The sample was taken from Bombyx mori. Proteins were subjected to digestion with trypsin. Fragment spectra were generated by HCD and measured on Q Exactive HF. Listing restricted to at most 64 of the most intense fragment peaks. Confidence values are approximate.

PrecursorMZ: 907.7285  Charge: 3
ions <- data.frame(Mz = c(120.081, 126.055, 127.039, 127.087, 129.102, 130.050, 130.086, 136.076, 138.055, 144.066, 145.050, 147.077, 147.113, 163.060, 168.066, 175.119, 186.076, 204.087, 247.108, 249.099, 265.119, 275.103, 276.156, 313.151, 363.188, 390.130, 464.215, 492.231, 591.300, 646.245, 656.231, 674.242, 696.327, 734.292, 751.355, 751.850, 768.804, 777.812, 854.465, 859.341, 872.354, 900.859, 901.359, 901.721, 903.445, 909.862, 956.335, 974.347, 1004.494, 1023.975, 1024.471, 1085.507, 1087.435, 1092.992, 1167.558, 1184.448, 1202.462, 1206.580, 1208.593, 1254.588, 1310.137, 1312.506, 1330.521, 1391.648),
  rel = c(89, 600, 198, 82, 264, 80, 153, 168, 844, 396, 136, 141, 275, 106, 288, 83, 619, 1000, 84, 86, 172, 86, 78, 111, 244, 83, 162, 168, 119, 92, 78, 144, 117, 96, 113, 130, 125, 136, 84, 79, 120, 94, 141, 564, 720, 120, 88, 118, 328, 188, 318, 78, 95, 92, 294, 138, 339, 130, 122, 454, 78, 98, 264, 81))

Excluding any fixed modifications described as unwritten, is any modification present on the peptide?
No.

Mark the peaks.
y1 +K (147.113); y2 +E (276.156); y3 +S (363.188); y4 +E (492.231); y5 +V (591.300); y8 +PSQ (903.445); y9 +T (1004.494); y10 +Y (1167.558); y11 +S (1254.588); y12 +H (1391.648); y12++ (696.327); y18++ (1024.471); y19++ +H (1092.992); b5 (674.242); b8 +GNE (974.347); b9 +I (1087.435); b10 +D (1202.462); b11 +Q (1330.521); b12++ +H (734.292); b13++ +S (777.812); b14++ +Y (859.341); b15++ +T (909.862); y1-H2O (129.102); y1-NH3 (130.086); y13-H2O++ (751.355); y13-NH3++ (751.850); b2-H2O (275.103); b3-H2O (390.130); b5-H2O (656.231); b8-H2O (956.335); b10-H2O (1184.448); b11-H2O (1312.506); b13-H2O++ (768.804); b15-H2O++ (900.859); b15-NH3++ (901.359); a2 (265.119); a5 (646.245); parent-H2O+++ (901.721); int. PSQ (313.151); immonium Y (136.076)

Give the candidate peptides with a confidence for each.
* EYDEHGNEIDQHSYTPSQVESEK [near certain, 99%]

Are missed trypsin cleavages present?
No site was missed.